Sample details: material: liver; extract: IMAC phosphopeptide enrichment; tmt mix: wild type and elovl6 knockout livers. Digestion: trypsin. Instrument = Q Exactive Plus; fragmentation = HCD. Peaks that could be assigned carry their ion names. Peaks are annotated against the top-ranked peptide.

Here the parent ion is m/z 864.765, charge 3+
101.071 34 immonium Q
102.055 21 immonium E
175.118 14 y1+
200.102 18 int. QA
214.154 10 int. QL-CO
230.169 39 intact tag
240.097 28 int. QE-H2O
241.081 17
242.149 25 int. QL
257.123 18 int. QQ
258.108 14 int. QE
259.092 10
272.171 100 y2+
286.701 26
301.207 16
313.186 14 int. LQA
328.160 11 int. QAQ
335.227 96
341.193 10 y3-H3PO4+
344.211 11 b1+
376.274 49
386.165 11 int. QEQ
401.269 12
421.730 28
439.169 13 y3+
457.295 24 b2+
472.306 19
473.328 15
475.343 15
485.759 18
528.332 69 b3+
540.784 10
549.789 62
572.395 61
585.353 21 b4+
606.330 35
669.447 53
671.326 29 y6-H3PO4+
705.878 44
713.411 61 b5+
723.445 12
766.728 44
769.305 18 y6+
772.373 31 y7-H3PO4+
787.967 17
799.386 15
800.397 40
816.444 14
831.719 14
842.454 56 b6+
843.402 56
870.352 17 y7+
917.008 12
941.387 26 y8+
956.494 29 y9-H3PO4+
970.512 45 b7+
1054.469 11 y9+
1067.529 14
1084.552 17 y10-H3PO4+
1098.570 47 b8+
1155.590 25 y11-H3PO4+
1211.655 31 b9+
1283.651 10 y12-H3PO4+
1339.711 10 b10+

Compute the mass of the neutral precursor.
Neutral mass: 2591.273 Da; formula: (m/z − 1.00728) × 3.

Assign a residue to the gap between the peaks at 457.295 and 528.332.
The match is alanine (A): gap 71.037, residue mass 71.037.

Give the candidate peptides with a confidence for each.
[TMT6plex]-NLAGQEQQLQAQIATGC[Carbamidomethyl]LS[Phospho]PR, secure

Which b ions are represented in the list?
b1, b2, b3, b4, b5, b6, b7, b8, b9 and b10.

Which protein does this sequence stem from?
5'-(N(7)-methylguanosine 5'-triphospho)-[mRNA] hydrolase (dcp1b, A0A8M9Q0R5), residues 127 to 147.

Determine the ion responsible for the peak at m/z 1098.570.
m/z 1098.570, ion b8+, the first 8 residues (NLAGQEQQ), charge 1+.

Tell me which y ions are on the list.
y1, y2, y3, y6, y7, y8 and y9.